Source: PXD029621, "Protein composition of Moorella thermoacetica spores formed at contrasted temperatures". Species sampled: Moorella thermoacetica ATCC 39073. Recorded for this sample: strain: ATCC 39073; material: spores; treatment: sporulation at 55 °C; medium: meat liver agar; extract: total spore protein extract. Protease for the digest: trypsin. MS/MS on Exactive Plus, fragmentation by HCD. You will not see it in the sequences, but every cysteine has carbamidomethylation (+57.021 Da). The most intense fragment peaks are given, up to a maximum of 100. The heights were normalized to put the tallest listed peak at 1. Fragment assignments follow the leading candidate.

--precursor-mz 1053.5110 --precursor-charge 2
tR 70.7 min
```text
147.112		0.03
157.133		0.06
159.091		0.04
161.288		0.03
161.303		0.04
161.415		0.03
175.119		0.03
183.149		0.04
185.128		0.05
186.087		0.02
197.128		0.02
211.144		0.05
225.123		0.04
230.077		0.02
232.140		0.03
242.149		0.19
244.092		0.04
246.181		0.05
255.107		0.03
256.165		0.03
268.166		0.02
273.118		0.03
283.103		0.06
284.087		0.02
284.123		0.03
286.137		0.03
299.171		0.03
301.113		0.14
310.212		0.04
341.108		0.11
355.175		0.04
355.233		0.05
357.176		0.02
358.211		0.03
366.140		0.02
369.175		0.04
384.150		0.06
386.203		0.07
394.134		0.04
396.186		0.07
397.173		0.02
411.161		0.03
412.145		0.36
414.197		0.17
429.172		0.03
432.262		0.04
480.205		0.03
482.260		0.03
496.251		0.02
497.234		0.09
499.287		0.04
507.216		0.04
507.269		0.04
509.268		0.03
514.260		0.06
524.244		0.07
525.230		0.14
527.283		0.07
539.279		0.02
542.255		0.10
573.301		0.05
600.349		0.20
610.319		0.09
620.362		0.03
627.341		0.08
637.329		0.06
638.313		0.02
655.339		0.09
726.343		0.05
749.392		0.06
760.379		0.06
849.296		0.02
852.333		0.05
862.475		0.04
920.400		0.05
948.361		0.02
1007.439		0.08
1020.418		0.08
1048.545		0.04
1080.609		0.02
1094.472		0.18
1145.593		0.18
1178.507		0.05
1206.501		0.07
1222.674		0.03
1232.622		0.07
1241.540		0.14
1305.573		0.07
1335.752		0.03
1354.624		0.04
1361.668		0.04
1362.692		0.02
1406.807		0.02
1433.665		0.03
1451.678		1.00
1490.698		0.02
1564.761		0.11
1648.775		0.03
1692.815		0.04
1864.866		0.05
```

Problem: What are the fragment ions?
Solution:
147.112	y1 +K
246.181	y2 +V
432.262	y3 +W
600.349	y5 +PA
760.379	y6 +C
920.400	y7 +C
1007.439	y8 +S
1094.472	y9 +S
1241.540	y10 +F
1354.624	y11 +L
1451.678	y12 +P
726.343	y12^2+
1564.761	y13 +L
1692.815	y15 +GA
1864.866	y17 +GD
242.149	b2 +LQ
299.171	b3 +G
414.197	b4 +D
542.255	b6 +GA
655.339	b7 +L
1433.665	y12-H2O
225.123	b2-NH3
396.186	b4-H2O
397.173	b4-NH3
524.244	b6-H2O
525.230	b6-NH3
637.329	b7-H2O
638.313	b7-NH3
386.203	a4
514.260	a6
627.341	a7
157.133	AL-CO internal
183.149	LP-CO internal
185.128	AL internal
186.087	QG internal
211.144	LP internal
230.077	GDG internal
244.092	DGA internal
301.113	QGD internal
355.175	PAW internal
357.176	DGAL internal
358.211	PLF internal
159.091	W immonium

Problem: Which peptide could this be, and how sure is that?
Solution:
#1 LQGDGALPLFSSCCPAWVK | 0.99

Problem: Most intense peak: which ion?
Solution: Ion y12 is the peak at m/z 1451.678: the last 12 residues (PLFSSCCPAWVK), charge 1+.